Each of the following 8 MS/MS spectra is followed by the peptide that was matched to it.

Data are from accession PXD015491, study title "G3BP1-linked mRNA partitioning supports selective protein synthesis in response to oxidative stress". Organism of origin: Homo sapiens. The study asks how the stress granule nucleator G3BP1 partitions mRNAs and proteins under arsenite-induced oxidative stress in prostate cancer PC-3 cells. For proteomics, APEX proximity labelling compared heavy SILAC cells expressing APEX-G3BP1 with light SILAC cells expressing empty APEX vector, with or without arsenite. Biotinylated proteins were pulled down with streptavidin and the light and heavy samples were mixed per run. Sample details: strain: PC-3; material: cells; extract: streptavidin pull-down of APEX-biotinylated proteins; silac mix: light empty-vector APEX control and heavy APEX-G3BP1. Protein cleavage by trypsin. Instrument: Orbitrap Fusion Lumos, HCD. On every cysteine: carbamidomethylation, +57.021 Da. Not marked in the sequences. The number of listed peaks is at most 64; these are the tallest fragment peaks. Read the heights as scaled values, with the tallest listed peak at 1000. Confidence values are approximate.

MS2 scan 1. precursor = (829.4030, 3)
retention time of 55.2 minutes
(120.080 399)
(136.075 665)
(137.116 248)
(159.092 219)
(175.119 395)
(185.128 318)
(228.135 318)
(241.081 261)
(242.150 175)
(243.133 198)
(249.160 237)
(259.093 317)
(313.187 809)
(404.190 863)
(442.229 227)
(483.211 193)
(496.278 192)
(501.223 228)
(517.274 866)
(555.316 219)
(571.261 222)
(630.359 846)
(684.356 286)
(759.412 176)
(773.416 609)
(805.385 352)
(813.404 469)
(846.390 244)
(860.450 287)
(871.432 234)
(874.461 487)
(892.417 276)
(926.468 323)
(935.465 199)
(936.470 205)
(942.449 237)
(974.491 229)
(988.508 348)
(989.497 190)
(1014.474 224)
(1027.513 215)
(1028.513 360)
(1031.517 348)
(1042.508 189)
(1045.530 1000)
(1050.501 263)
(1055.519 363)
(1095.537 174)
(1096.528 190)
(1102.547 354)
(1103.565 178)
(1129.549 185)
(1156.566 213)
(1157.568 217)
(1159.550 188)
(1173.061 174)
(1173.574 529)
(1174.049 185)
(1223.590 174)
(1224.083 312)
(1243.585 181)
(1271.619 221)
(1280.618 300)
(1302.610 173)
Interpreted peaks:
ion	m/z
y1 +R	175.119
y3 +ND	404.190
y4 +I	517.274
y5 +L	630.359
y6 +E(me)	773.416
y7 +T	874.461
y8 +N	988.508
y9 +G	1045.530
y10 +Q	1173.574
b2 +IA	185.128
b3 +Q	313.187
b5 +LE	555.316
b6 +E	684.356
b7 +E	813.404
b9 +LE	1055.519
y9-H2O	1027.513
y9-NH3	1028.513
y10-NH3	1156.566
int. IN	228.135
int. EE-H2O	241.081
int. QL	242.150
int. LE	243.133
int. EE	259.093
int. AQLE	442.229
int. LEEE	501.223
y10-NH3 isotope	1157.568
ID: IAQLEEELEEEQGNTE(me)LINDR (probable, 90%)

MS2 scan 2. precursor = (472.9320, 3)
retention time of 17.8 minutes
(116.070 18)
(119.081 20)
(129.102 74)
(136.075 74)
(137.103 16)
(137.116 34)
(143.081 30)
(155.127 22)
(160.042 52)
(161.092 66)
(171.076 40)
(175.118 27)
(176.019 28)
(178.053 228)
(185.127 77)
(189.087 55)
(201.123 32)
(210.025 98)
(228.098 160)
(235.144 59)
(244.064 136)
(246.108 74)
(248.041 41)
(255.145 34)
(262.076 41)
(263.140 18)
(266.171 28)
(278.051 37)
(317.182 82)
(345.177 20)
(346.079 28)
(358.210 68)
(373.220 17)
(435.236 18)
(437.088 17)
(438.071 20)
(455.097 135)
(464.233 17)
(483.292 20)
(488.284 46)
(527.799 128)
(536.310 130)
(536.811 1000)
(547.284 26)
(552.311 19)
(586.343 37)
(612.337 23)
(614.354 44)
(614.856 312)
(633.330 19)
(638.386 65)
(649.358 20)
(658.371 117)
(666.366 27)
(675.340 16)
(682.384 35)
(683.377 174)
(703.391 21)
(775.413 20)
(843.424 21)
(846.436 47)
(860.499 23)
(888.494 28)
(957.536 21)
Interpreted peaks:
ion	m/z
y1 +R(+10)	185.127
y6	638.386
y9++ +GNR(+10)	488.284
y10++ +P	536.811
y11++ +V	586.343
y12++ +G	614.856
y13++ +S	658.371
b2 +TS	189.087
b3 +G	246.108
b4 +V	345.177
y10-H2O++	527.799
b2-H2O	171.076
b3-H2O	228.098
a2	161.092
a4	317.182
int. PGNR(+10)	435.236
ID: TSGVPGNR(+10)PGSVIR(+10) (secure, 99%)

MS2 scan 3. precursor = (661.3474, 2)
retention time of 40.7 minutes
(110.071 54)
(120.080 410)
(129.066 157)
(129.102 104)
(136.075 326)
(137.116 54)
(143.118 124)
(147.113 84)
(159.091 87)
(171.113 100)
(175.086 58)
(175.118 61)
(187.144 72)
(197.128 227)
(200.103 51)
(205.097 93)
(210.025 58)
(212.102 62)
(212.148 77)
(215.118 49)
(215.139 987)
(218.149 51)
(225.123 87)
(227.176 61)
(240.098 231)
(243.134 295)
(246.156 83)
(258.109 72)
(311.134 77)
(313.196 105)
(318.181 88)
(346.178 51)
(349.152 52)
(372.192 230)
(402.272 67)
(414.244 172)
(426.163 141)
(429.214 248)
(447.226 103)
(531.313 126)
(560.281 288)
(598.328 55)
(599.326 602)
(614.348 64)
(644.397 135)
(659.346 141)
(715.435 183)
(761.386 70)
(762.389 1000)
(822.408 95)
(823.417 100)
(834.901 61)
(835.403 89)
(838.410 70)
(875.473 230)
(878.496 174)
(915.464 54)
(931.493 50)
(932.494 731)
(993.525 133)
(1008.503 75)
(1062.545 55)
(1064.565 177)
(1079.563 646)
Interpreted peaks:
ion	m/z
y2 +GK(+8)	212.148
y3 +T	313.196
y4 +T	414.244
y6 +GQ	599.326
y7 +Y	762.389
y8 +L	875.473
y9 +G	932.494
y10 +F	1079.563
b2 +EI	243.134
b4 +FG	447.226
y1-H2O	137.116
y9-NH3	915.464
y10-NH3	1062.545
b2-H2O	225.123
b3-H2O	372.192
b4-H2O	429.214
a2	215.139
int. GL-CO	143.118
int. GL	171.113
int. FG	205.097
int. IFG	318.181
int. YGQ	349.152
imm. F	120.080
imm. Y	136.075
ID: EIFGLYGQTTGK(+8) (secure, 99%)

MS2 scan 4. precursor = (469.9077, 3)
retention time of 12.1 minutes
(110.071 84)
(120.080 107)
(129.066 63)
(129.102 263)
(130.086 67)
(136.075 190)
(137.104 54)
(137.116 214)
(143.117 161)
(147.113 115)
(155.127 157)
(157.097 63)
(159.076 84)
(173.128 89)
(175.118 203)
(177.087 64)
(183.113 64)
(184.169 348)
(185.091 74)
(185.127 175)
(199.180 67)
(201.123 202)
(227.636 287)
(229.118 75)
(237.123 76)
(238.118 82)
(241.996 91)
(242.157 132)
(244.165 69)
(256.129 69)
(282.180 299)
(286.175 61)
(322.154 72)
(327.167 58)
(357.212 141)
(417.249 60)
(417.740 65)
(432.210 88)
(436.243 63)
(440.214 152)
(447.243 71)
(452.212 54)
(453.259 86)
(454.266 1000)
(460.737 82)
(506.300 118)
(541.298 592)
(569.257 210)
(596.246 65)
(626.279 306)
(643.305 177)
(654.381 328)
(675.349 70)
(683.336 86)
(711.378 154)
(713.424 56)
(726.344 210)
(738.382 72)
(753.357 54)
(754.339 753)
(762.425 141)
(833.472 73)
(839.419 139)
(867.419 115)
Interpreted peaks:
ion	m/z
y1 +R(+10)	185.127
y2 +T	286.175
y3 +A	357.212
y4 +P	454.266
y4++	227.636
y5 +S	541.298
y6 +L	654.381
b4	440.214
b5 +E	569.257
b6 +G	626.279
b7 +Q	754.339
b8 +L	867.419
a7	726.344
int. SP-CO	157.097
int. LS-CO	173.128
int. LS-H2O	183.113
int. SP	185.091
int. LS	201.123
int. SPA-H2O	238.118
int. SPA	256.129
ID: AR(+10)SDEGQLSPATR(+10) (secure, 99%)

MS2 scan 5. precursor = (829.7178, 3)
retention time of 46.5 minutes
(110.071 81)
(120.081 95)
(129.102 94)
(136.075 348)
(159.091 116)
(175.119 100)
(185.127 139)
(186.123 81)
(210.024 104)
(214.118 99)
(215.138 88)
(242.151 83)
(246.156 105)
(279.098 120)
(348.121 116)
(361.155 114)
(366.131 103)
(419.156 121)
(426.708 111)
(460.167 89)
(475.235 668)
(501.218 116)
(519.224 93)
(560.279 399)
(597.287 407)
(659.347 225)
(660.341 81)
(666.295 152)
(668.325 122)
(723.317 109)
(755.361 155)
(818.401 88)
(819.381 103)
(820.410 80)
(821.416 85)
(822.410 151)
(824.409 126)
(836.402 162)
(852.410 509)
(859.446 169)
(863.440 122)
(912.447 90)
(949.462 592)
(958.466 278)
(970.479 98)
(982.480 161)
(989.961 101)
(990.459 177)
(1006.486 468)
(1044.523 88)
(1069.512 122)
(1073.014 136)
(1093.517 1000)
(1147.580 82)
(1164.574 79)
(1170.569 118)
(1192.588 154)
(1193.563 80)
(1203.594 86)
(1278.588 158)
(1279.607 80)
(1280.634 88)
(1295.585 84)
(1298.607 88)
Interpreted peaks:
ion	m/z
y1 +R(+10)	185.127
y5	597.287
y6 +A	668.325
y7 +S	755.361
y8 +P	852.410
y8++	426.708
y9 +P	949.462
y9++	475.235
y10 +G	1006.486
y11 +S	1093.517
y12 +V	1192.588
b2 +NV	214.118
b3 +M(ox)	361.155
b5 +SA	519.224
b6 +F	666.295
b7 +G	723.317
b8 +L	836.402
b5-H2O	501.218
a2	186.123
int. LT	215.138
int. TDDQ	460.167
imm. F	120.081
ID: NVM(ox)SAFGLTDDQVSGPPSAPAEDR(+10) (secure, 99%)

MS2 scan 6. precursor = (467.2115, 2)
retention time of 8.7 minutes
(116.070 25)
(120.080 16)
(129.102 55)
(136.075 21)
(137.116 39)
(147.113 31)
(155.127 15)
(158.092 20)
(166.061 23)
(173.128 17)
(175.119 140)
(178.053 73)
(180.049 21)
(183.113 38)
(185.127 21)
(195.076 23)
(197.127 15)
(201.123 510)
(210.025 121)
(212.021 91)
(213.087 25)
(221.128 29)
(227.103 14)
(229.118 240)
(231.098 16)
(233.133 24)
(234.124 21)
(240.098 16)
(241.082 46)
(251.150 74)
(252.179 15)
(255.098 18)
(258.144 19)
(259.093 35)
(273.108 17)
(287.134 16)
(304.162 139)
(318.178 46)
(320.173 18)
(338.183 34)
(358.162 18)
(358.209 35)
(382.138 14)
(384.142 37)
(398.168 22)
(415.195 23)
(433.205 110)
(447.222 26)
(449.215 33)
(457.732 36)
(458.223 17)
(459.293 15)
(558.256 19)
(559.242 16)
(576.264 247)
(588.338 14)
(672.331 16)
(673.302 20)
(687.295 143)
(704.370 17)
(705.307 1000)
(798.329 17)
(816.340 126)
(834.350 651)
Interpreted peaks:
ion	m/z
y1 +R	175.119
y2 +E	304.162
y3 +E	433.205
y4 +E(me)	576.264
y5 +E	705.307
y6 +E	834.350
b2 +VE	229.118
b3 +E	358.162
y1-NH3	158.092
y2-NH3	287.134
y3-H2O	415.195
y4-H2O	558.256
y4-NH3	559.242
y5-H2O	687.295
y6-H2O	816.340
a2	201.123
int. EE-CO	231.098
int. EE-H2O	241.082
int. EE(me)-H2O	255.098
int. EE	259.093
int. EE(me)	273.108
ID: VEEE(me)EER (probable, 85%)

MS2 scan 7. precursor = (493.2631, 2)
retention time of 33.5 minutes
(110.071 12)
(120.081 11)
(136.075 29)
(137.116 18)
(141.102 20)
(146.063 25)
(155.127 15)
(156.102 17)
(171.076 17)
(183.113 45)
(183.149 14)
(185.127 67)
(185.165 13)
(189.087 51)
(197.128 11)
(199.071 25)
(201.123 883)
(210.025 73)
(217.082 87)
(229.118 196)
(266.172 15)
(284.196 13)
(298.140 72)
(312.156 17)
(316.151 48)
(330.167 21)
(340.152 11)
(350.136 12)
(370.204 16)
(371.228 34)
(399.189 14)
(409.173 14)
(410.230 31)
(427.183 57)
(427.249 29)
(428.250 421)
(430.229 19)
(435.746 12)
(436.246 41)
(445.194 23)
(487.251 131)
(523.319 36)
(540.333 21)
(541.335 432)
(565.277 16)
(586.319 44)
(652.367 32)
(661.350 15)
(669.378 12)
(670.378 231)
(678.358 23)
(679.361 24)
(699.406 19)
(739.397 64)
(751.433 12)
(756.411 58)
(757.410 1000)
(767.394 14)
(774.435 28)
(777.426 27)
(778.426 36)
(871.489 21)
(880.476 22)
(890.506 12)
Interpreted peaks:
ion	m/z
y1 +R(+10)	185.127
y2 +V	284.196
y3 +S	371.228
y4 +G	428.250
y5 +L	541.335
y6 +E	670.378
y7 +S	757.410
y8++ +L	435.746
b2 +DL	229.118
b3 +S	316.151
b4 +E	445.194
y5-H2O	523.319
y6-H2O	652.367
y7-H2O	739.397
y7-H2O++	370.204
b3-H2O	298.140
b4-H2O	427.183
a2	201.123
int. SE-CO	189.087
int. SE-H2O	199.071
int. SE	217.082
int. LSE-H2O	312.156
int. LSE	330.167
ID: DLSELGSVR(+10) (secure, 99%)

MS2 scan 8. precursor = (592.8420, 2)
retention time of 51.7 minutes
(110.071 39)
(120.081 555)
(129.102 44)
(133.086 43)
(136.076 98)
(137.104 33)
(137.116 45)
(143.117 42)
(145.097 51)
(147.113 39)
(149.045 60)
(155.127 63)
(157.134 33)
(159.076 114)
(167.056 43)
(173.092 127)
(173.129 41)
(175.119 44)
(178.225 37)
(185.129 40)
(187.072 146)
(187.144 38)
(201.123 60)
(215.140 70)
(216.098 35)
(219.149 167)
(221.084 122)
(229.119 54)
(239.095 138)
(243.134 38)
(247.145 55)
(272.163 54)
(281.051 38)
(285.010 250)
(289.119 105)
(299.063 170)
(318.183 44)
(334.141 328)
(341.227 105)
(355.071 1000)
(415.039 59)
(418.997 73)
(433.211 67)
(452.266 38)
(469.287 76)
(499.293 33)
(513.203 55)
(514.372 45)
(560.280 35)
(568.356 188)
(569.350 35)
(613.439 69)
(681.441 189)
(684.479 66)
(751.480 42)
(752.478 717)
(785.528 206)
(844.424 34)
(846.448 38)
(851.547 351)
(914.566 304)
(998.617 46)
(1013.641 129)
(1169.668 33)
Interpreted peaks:
ion	m/z
y1 +K(+8)	155.127
y3 +SV	341.227
y4 +Q	469.287
y5 +V	568.356
y6 +I	681.441
y7 +A	752.478
y8 +V	851.547
y9 +F	998.617
b2 +DA	187.072
b3 +F	334.141
b4 +V	433.211
y1-H2O	137.116
y4-NH3	452.266
a2	159.076
int. AFV	318.183
imm. F	120.081
ID: DAFVAIVQSVK(+8) (secure, 99%)